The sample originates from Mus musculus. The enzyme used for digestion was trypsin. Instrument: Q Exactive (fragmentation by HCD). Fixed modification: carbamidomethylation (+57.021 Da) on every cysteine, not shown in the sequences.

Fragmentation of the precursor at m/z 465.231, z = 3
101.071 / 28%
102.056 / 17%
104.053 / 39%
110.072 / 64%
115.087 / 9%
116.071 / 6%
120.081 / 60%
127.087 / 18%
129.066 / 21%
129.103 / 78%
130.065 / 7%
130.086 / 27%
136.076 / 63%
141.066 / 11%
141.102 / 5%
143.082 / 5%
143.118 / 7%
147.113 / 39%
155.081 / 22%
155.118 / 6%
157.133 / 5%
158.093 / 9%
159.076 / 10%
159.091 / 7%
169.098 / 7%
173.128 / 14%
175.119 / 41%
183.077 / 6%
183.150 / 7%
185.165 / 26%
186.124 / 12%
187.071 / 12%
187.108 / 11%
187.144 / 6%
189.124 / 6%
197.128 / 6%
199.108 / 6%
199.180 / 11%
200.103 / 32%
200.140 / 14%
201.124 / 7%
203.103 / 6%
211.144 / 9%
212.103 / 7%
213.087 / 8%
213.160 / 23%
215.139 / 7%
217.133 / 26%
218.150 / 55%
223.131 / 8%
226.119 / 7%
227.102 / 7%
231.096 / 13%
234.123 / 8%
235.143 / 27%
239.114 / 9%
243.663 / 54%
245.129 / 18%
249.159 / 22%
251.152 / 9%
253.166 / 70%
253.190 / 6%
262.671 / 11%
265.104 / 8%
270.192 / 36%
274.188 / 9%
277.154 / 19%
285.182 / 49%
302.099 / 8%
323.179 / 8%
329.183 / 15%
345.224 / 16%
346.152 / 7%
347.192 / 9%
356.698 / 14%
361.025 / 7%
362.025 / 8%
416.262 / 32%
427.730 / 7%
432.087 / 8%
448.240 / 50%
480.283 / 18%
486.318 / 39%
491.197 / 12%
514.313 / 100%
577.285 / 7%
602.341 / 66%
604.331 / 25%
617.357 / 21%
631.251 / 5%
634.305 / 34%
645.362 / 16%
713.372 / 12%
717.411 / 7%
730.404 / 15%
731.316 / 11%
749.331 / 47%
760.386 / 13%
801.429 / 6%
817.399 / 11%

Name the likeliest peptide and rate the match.
LRPFMDGETEAK
Estimated confidence: 0.99
Other possibilities: none in contention

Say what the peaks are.
102.056: imm. E, 104.053: imm. M, 120.081: imm. F, 127.087: b2-NH3++, 129.103: y1-H2O, 130.086: y1-NH3, 147.113: y1, 175.119: b3-H2O++, 200.140: y2-H2O, 201.124: y2-NH3, 218.150: y2, 253.166: b2-NH3, 270.192: b2, 302.099: internal DGE, 323.179: b5++, 329.183: y3-H2O, 347.192: y3, 448.240: y4, 486.318: a4, 491.197: internal PFMD, 514.313: b4, 577.285: y5, 634.305: y6, 731.316: y7-H2O, 749.331: y7, 760.386: b6, 817.399: b7

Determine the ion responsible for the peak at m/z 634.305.
The peak at m/z 634.305 belongs to y6, i.e. the last 6 residues (GETEAK), charge 1+.

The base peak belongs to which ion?
The peak at m/z 514.313 is b4: the first 4 residues (LRPF), charge 1+.

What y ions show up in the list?
y1, y2, y3, y4, y5, y6 and y7.